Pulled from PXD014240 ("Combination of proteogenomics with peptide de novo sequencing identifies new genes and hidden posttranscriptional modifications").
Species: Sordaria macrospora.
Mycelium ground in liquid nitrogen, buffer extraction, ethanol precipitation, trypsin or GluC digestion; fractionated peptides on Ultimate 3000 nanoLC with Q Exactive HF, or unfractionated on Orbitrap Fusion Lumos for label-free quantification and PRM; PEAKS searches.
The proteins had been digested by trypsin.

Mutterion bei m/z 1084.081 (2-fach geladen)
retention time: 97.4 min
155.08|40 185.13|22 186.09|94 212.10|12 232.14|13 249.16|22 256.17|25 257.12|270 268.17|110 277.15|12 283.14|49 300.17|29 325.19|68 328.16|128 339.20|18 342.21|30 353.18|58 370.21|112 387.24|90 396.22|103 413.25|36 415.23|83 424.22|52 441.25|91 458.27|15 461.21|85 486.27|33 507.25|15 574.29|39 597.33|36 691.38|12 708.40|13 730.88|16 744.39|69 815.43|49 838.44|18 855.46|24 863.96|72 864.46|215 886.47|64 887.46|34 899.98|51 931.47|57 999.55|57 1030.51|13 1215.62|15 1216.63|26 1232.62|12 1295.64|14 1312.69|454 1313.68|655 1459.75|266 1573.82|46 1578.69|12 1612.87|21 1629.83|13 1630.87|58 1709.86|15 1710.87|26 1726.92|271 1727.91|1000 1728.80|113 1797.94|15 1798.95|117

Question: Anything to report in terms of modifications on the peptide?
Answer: Negative.

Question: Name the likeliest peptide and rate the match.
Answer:
* ANALAPGLFPSELAAGLIGNRD (prob. 99%)

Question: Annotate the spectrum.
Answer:
b2	186.09
internal-ALA	256.17
b3	257.12
internal-PGL	268.17
internal-LAPG	339.20
a4	342.21
b4-NH3	353.18
b4	370.21
a5	413.25
internal-PGLF	415.23
b5-NH3	424.22
b5	441.25
y4	461.21
y5	574.29
b8-NH3	691.38
b8	708.40
y7	744.39
y8	815.43
b9-NH3	838.44
b9	855.46
y17(2+)	863.96
y9	886.47
y10	999.55
y12	1215.62
y13-NH3	1295.64
y13	1312.69
y13+i	1313.68
y14	1459.75
y16	1629.83
y17-NH3	1709.86
y17-NH3+i	1710.87
y17	1726.92
y18	1797.94

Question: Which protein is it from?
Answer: Uncharacterized protein (SMACR_09397, A0A8S8ZFY6), residues 232 to 253.

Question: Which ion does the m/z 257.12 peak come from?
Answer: The identity of the m/z 257.12 peak is b3: the first 3 residues (ANA), charge 1+.

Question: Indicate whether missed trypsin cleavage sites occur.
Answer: The sequence shows 1: after R21.

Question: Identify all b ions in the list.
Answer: b2, b3, b4, b5, b8 and b9.